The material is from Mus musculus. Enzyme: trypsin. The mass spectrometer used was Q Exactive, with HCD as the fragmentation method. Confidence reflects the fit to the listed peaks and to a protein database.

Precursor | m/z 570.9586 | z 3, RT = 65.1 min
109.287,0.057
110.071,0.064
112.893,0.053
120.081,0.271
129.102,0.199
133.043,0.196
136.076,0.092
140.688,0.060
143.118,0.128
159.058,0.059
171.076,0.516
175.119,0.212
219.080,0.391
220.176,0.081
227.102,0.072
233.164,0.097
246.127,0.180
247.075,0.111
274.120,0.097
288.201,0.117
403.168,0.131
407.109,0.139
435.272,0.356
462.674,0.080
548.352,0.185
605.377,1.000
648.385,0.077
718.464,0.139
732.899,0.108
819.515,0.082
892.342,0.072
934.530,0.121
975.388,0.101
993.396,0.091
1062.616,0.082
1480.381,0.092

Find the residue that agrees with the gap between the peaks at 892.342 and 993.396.
The two peaks differ by 101.054; this matches threonine (T), residue mass 101.048.

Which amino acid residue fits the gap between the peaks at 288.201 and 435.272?
Here the gap is 147.071, a match for phenylalanine (F) with its residue mass of 147.068.

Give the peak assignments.
175.12 y1 +R | 288.20 y2 +L | 435.27 y3 +F | 548.35 y4 +L | 605.38 y5 +G | 718.46 y6 +L | 819.52 y7 +T | 934.53 y8 +D | 1062.62 y9 +K | 732.90 y12 2+ +C(cam)LE | 247.08 b2 +DM | 407.11 b3 +C(cam) | 892.34 b7 | 993.40 b8 +T | 975.39 b8-H2O | 219.08 a2 | 246.13 C(cam)L-CO internal | 274.12 C(cam)L internal | 403.17 C(cam)LE internal | 120.08 immonium F | 133.04 immonium C(cam)

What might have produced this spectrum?
DMC(cam)LEKDTLGLFLR, 99%

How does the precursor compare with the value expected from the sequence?
We calculate m/z 570.9566, so the error is +3.4 ppm.

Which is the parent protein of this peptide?
U5 small nuclear ribonucleoprotein 200 kDa helicase (Snrnp200, Q6P4T2), residues 740 to 753.

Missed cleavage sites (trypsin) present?
1, located after K6.